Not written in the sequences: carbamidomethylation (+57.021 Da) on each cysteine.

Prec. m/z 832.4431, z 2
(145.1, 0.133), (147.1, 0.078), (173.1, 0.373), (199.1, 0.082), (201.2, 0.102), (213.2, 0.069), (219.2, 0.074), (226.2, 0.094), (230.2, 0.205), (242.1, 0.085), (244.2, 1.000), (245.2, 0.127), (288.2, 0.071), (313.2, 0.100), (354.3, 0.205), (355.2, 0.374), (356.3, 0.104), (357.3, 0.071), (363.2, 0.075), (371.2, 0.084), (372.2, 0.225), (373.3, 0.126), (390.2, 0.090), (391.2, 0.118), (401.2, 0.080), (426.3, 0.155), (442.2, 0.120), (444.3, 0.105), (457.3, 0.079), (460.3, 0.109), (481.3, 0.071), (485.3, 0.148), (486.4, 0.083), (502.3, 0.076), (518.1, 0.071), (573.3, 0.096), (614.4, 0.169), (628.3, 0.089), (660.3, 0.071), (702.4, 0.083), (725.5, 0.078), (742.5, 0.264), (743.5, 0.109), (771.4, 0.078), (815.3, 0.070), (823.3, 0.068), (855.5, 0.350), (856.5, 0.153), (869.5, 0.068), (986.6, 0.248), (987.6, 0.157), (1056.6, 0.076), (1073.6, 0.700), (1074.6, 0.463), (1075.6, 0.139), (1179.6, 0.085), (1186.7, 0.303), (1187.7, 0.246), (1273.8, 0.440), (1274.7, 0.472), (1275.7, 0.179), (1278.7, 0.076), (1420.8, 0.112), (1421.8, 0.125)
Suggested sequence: TAAFSLSMLQEIQPK
Match confidence: 0.99
Mods: none | Calculated monoisotopic mass: 1662.8651 Da | Intensity explained: 72% | Cleavages seen: 11 of 14
Labelled peaks:
(145.1, 0.133) = a2, (147.1, 0.078) = y1, (173.1, 0.373) = b2, (199.1, 0.082) = ?, (201.2, 0.102) = ?, (213.2, 0.069) = ?, (219.2, 0.074) = ?, (226.2, 0.094) = y2-H2O or b3-H2O, (230.2, 0.205) = ?, (242.1, 0.085) = ?, (244.2, 1.000) = y2 or b3, (245.2, 0.127) = ?, (288.2, 0.071) = ?, (313.2, 0.100) = ?, (354.3, 0.205) = y3-H2O, (355.2, 0.374) = y3-NH3, (356.3, 0.104) = y3-NH3 iso1, (357.3, 0.071) = ?, (363.2, 0.075) = a4, (371.2, 0.084) = ?, (372.2, 0.225) = y3, (373.3, 0.126) = ?, (390.2, 0.090) = ?, (391.2, 0.118) = b4, (401.2, 0.080) = ?, (426.3, 0.155) = ?, (442.2, 0.120) = ?, (444.3, 0.105) = ?, (457.3, 0.079) = ?, (460.3, 0.109) = b5-H2O, (481.3, 0.071) = ?, (485.3, 0.148) = y4, (486.4, 0.083) = ?, (502.3, 0.076) = ?, (518.1, 0.071) = ?, (573.3, 0.096) = b6-H2O, (614.4, 0.169) = y5, (628.3, 0.089) = ?, (660.3, 0.071) = b7-H2O, (702.4, 0.083) = ?, (725.5, 0.078) = y6-NH3, (742.5, 0.264) = y6, (743.5, 0.109) = y6 iso1, (771.4, 0.078) = ?, (815.3, 0.070) = ?, (823.3, 0.068) = p-H2O 2+, (855.5, 0.350) = y7, (856.5, 0.153) = y7 iso1, (869.5, 0.068) = ?, (986.6, 0.248) = y8, (987.6, 0.157) = y8 iso1, (1056.6, 0.076) = y9-NH3, (1073.6, 0.700) = y9, (1074.6, 0.463) = y9 iso1, (1075.6, 0.139) = ?, (1179.6, 0.085) = b11, (1186.7, 0.303) = y10, (1187.7, 0.246) = y10 iso1, (1273.8, 0.440) = y11, (1274.7, 0.472) = b12-H2O, (1275.7, 0.179) = ?, (1278.7, 0.076) = ?, (1420.8, 0.112) = y12 or b13, (1421.8, 0.125) = ?

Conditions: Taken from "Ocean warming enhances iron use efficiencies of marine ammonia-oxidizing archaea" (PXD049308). Sample source (organism): Nitrosopumilus maritimus SCM1. The sample: strain: SCM1; material: whole cells; medium: trace metal clean medium with 1 mM ammonia. Enzyme used for proteolysis: trypsin. Run on Orbitrap Fusion. Fragment m/z values are accurate only to about 0.5.